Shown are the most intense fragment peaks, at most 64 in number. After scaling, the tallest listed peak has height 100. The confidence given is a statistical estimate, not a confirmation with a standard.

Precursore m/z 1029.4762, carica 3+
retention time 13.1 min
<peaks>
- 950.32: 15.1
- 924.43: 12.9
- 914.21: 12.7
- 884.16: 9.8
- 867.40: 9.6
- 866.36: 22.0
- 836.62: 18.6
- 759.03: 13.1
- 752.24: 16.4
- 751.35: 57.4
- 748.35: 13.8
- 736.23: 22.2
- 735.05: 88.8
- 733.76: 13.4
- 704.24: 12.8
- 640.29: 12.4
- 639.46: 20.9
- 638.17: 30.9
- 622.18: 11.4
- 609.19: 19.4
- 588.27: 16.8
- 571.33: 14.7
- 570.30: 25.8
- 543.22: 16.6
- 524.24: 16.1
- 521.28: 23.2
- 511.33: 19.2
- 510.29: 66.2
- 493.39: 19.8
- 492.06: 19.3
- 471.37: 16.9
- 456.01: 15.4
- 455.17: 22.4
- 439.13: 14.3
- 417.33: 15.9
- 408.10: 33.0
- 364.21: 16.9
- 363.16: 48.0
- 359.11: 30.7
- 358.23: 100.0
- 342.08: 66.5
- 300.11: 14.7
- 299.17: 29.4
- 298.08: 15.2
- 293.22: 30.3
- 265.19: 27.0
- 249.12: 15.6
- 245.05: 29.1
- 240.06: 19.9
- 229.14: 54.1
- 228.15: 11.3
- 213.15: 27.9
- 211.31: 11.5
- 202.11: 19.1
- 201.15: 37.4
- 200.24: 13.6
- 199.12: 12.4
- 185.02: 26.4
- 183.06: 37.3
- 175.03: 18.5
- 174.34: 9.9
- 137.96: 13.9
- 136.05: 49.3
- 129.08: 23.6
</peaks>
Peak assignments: 175.03: y1 | 363.16: y3 | 510.29: y4 | 638.17: y5 | 751.35: y6 | 866.36: y7 | 229.14: b2 | 358.23: b3 | 521.28: b4 | 748.35: b6 | 201.15: a2 | 136.05: Y immonium | 359.11: b3 iso1 | 364.21: y3 iso1 | 511.33: y4 iso1 | 752.24: y6 iso1 | 867.40: y7 iso1
Peptide call: LDEYLNSPLPDEIDENSM[Oxidation]EDIKFSTR [highly likely, 90%]
Mods: oxidation on M18 | Theoretical neutral mass: 3085.4074 Da | Mass error: -0.2 ppm | Intensity explained: 38% | Observed mass: 3085.407 Da

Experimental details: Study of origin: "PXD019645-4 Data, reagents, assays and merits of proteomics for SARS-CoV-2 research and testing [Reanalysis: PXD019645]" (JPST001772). Proteolysis: trypsin. Tandem mass spectra were obtained on Orbitrap Fusion Lumos. Fragment tolerance: 0.5 m/z.